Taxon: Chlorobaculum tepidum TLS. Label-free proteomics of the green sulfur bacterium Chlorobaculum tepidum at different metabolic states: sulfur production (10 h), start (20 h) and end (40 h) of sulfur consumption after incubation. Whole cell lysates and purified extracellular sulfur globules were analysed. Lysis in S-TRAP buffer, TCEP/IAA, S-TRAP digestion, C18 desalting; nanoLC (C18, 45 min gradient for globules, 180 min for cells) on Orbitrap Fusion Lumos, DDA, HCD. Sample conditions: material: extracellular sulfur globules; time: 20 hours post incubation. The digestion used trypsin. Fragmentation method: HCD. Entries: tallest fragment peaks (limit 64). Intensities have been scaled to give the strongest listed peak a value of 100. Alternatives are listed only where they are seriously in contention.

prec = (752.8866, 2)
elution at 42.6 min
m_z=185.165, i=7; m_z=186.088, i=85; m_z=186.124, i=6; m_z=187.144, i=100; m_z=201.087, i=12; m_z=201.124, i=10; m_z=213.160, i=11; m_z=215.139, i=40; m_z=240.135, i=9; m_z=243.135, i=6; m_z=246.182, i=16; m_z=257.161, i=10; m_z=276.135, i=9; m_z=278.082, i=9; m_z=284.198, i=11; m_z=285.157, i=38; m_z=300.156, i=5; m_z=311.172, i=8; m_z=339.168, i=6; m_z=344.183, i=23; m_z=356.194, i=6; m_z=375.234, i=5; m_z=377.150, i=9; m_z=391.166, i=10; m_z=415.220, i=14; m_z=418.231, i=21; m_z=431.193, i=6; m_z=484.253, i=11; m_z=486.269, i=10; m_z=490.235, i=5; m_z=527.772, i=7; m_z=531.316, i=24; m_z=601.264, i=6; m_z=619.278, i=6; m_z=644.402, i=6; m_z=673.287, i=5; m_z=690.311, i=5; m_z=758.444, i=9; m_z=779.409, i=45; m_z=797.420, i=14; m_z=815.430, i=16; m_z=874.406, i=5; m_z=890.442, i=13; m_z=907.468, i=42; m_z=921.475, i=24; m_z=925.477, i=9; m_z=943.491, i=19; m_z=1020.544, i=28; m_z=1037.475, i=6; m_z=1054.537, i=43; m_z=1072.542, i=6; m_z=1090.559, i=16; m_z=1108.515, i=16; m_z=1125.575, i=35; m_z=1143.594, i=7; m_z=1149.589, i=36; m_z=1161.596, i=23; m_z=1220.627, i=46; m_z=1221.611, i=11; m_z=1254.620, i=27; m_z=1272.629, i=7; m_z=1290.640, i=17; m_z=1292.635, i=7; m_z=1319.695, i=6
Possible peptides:
1. ANVAEVM(diox)NIIGDVK [high]
Elemental formula: C63H109N17O23S
Explained intensity: 38%
Bonds covered: 10 of 13
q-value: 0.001
Protein: Ribose-phosphate pyrophosphokinase (prs, Q8KCQ2)
Fragment annotation:
  246.18 y2
  418.23 y4
  531.32 y5
  644.40 y6
  758.44 y7
  921.48 y8
  1020.54 y9
  1149.59 y10
  1220.63 y11
  1319.70 y12
  186.09 b2
  285.16 b3
  356.19 b4
  344.18 y3-NH3
  339.17 b4-NH3
  257.16 a3
  284.20 int. IIG
  300.16 int. VAE
  377.15 int. VM(diox)N
  391.17 int. M(diox)NI
  490.24 int. VM(diox)NI